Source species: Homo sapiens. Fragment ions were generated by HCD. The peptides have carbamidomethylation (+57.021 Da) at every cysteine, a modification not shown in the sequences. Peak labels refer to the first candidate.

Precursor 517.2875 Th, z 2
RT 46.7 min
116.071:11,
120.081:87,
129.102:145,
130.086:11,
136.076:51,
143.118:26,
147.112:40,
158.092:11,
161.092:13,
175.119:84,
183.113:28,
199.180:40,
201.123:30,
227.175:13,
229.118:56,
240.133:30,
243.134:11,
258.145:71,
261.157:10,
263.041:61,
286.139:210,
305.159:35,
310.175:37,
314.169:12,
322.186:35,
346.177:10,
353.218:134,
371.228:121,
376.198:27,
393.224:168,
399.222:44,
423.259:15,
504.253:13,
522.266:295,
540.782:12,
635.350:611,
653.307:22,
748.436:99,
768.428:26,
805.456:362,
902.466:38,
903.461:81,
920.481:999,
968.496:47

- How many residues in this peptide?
  Residue count: 9.

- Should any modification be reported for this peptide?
  Yes (deamidation on N2).

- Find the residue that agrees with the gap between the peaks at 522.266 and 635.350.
  The peaks are 113.084 apart, matching leucine or isoleucine (L/I) with residue mass 113.084.

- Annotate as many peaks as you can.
  immonium F = 120.081 | y1-NH3 = 158.092 | y1 = 175.119 | II-CO internal = 199.180 | a2 = 201.123 | II internal = 227.175 | b2 = 229.118 | IE internal = 243.134 | a3 = 258.145 | b3 = 286.139 | y2-NH3 = 305.159 | IEA internal = 314.169 | y2 = 322.186 | a4 = 371.228 | y3-NH3 = 376.198 | y3 = 393.224 | b4 = 399.222 | y4-H2O = 504.253 | y4 = 522.266 | y5 = 635.350 | y6 = 748.436 | y7 = 805.456 | y8-H2O = 902.466 | y8-NH3 = 903.461 | y8 = 920.481

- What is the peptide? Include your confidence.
  IN[Deamidated]GIIEAFR (firm, 99%)

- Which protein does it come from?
  Cornulin (CRNN, Q9UBG3), residues 8 to 16.

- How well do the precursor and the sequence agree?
  That is an error of 0.0 ppm, since the calculated m/z is 517.2875.

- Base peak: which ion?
  The signal at m/z 920.481 is annotated y8: the last 8 residues (NGIIEAFR), charge 1+.